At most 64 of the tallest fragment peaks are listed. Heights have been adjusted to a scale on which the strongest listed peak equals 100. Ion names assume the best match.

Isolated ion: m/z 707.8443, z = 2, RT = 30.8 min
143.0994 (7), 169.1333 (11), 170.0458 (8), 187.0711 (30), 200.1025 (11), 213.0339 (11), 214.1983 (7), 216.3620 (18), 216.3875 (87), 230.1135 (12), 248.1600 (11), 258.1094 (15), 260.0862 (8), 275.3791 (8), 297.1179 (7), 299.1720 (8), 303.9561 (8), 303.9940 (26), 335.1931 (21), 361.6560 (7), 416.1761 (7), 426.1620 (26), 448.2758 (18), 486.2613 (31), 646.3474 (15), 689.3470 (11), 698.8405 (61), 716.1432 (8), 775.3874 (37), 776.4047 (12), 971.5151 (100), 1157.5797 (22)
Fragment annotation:
| m/z | ion |
|---|---|
| 646.3474 | y6 |
| 775.3874 | y7 +E |
| 971.5151 | y9 +PV |
| 486.2613 | y9++ |
| 1157.5797 | y11 +GE |
| 258.1094 | b2 +QE |
| 297.1179 | b3-H2O |
| 426.1620 | b4-H2O |
| 230.1135 | a2 |
| 698.8405 | parent-H2O++ |
| 187.0711 | EG internal |
Match: QEGEPVEETAVAR [0.90]
Modified residues: none; Calculated mass: 1413.6736 Da; Matched intensity: 53%; Protein's organism: Danio rerio; Observed mass: 1413.674 Da; Residues whose order the peaks leave open: Q1-E2, G3-E4, P5-V6, E8-R13

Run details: The biological material was derived from Danio rerio. Sample conditions: material: photoreceptor outer segments (retina); genotype: bbs1 knockout; time: adult, 5 months; extract: sucrose gradient enriched outer segments. Enzyme: trypsin. The peptide ions were fragmented by HCD; the mass spectrometer was Q Exactive HF.